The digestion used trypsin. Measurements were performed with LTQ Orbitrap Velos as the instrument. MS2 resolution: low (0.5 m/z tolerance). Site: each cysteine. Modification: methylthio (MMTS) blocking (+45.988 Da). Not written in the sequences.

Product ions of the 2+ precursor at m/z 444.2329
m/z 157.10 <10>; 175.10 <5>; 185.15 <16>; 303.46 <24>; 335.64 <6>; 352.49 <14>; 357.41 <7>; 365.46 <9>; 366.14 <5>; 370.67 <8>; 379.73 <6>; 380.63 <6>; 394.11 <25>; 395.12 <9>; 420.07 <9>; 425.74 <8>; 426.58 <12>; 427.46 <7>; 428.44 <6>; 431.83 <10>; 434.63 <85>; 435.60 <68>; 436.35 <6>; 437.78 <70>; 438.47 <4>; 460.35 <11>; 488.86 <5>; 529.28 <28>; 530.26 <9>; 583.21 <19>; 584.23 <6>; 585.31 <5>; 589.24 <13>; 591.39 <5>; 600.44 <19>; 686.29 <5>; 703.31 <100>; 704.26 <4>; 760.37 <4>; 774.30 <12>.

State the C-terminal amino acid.
Lysine, i.e. K.

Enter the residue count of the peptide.
8 residues.

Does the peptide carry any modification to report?
No, nothing to report.

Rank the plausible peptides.
IANENQAK 98%

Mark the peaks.
y6+ 703.31, b2+ 185.15, y6++ 352.49, y5+ 589.24, y7+ 774.30, y4+ 460.35, a2+ 157.10, y6-NH3+ 686.29, y6+ 13C 704.26

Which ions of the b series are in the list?
b2.

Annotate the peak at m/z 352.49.
The ion y6++ gives the peak at m/z 352.49; it corresponds to the last 6 residues (NENQAK), charge 2+.